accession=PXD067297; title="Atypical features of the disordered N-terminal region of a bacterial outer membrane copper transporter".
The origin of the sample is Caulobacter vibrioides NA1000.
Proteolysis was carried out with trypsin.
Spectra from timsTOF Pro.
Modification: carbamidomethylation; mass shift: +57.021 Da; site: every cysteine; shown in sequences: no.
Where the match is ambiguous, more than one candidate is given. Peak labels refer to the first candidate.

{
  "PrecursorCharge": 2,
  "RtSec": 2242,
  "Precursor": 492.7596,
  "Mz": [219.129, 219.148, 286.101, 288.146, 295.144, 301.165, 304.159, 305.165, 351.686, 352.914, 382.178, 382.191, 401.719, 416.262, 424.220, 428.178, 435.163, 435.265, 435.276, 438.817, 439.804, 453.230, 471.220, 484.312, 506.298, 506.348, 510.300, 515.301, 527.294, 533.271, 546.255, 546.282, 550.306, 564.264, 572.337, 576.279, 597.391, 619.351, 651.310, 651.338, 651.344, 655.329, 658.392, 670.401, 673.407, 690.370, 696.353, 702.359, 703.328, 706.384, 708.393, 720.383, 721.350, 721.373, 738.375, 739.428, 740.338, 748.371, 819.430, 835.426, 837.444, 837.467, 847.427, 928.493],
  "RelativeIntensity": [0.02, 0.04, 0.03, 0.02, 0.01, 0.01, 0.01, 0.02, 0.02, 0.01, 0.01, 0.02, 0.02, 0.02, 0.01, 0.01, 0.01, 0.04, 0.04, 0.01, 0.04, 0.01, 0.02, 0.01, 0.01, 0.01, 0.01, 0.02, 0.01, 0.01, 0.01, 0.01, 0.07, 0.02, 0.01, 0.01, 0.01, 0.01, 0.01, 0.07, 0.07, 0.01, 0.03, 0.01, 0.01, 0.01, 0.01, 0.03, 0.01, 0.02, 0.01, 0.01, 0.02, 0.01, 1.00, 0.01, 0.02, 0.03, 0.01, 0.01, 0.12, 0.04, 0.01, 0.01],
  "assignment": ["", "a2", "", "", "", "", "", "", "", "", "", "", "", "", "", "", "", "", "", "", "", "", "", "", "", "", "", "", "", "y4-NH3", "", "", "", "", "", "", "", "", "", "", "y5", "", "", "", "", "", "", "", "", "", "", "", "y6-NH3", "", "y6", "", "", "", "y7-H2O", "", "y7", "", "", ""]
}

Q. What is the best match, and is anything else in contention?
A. FVSTDLFR - firm, 99%